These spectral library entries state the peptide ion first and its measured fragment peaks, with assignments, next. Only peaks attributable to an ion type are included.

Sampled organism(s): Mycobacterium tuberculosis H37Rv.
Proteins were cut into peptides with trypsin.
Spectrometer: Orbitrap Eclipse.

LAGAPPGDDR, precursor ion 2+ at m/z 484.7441
157.133	200	a(2)
158.092	436	y(1)-NH3
175.119	623	y(1)
185.128	294	b(2)
242.150	541	b(3)
290.148	254	y(2)
328.655	582	y(6)++
355.163	224	y(7)-H2O++
559.248	253	y(5)
638.294	200	y(6)-H2O
656.302	999	y(6)
784.359	567	y(8)
855.398	136	y(9)
Certainty: 99%